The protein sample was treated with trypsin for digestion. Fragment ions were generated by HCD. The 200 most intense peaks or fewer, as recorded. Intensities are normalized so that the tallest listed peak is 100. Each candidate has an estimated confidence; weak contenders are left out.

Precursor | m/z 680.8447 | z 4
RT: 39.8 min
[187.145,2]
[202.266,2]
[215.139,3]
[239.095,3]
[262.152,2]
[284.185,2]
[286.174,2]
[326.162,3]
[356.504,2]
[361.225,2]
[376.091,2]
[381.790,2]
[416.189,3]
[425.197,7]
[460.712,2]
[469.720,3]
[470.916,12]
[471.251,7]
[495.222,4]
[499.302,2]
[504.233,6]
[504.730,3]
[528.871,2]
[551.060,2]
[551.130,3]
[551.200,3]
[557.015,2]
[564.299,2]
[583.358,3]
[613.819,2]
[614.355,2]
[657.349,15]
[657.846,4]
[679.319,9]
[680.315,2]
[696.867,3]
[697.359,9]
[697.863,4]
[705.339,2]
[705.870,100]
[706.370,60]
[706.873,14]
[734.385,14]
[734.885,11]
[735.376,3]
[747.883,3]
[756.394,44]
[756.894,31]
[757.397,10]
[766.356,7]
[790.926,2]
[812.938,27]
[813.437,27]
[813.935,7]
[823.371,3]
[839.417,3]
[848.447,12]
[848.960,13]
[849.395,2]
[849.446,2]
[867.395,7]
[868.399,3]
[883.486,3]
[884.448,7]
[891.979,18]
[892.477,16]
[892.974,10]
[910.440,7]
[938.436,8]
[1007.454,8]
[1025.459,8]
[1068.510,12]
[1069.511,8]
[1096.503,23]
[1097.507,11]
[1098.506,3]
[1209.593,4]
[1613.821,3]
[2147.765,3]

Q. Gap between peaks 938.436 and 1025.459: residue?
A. For a gap of 87.023, the match is serine (S), with residue mass 87.032.

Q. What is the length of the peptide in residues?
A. The peptide has 27 residues.

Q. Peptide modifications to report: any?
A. No, nothing to report.

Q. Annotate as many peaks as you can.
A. [(262.15, "y2"), (361.23, "y3"), (884.45, "y8"), (564.30, "y10 2+"), (613.82, "y11 2+"), (657.35, "y12 2+"), (705.87, "y13 2+"), (470.92, "y13 3+"), (756.39, "y14 2+"), (812.94, "y15 2+"), (848.45, "y16 2+"), (891.98, "y17 2+"), (766.36, "b8"), (867.40, "b9"), (938.44, "b10"), (469.72, "b10 2+"), (1025.46, "b11"), (1096.50, "b12"), (1209.59, "b13"), (696.87, "y13-H2O 2+"), (697.36, "y13-NH3 2+"), (747.88, "y14-NH3 2+"), (849.40, "b9-H2O"), (425.20, "b9-H2O 2+"), (460.71, "b10-H2O 2+"), (1007.45, "b11-H2O"), (504.23, "b11-H2O 2+"), (910.44, "b19-NH3 2+"), (1068.51, "a12"), (187.15, "int IT-CO"), (215.14, "int IT"), (286.17, "int AIT"), (471.25, "y13 3+ isotope"), (504.73, "b11-H2O 2+ isotope"), (657.85, "y12 2+ isotope"), (697.86, "y13-NH3 2+ isotope"), (706.37, "y13 2+ isotope"), (706.87, "y13 2+ 2nd isotope"), (756.89, "y14 2+ isotope"), (757.40, "y14 2+ 2nd isotope"), (813.44, "y15 2+ isotope"), (813.94, "y15 2+ 2nd isotope"), (868.40, "b9 isotope"), (892.48, "y17 2+ isotope"), (892.97, "y17 2+ 2nd isotope"), (1069.51, "a12 isotope"), (1097.51, "b12 isotope"), (1098.51, "b12 2nd isotope")]

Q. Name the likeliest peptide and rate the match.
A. SGGSRSFSTASAITPSVSRTSFTSVSR [very high]

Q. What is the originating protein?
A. Keratin, type II cytoskeletal 5 (KRT5, P13647), residues 11 to 37.

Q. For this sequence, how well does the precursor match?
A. Taking 680.8454 as the calculated m/z, the error equals -1.0 ppm.

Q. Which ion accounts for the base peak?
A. Peak m/z 705.870 -> y13 2+: the last 13 residues (PSVSRTSFTSVSR), charge 2+.

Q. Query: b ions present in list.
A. b8, b9, b10, b11, b12 and b13.